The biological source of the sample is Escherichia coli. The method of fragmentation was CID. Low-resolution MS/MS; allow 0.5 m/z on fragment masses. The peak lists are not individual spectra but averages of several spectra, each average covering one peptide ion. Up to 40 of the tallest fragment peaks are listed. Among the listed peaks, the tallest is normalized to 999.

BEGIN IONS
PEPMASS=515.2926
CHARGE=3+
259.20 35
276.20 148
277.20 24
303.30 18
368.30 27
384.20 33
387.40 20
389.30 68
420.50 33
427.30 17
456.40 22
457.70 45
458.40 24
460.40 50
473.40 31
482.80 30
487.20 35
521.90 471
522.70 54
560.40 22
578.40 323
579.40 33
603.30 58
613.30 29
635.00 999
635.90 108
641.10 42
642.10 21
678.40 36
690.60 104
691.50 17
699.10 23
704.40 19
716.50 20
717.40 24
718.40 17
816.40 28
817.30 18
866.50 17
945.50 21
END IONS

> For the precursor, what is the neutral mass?
1542.856 Da = 3 × (m/z − 1.00728).

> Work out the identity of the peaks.
303.30 y2; 945.50 y8; 473.40 y8(2+); 521.90 y9(2+); 578.40 y10(2+); 635.00 y11(2+); 699.10 y12(2+); 276.20 b2; 389.30 b3; 866.50 b8; 690.60 b12-H2O(2+) or y12-NH3(2+)

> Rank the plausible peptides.
FQILPPGIYPDRK
Confidence in the match: 0.98
Close rivals: none close

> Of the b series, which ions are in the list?
b2, b3 and b8.

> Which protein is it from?
Lipopolysaccharide glucosyltransferase WaaG (waaG, P25740), residues 162 to 174.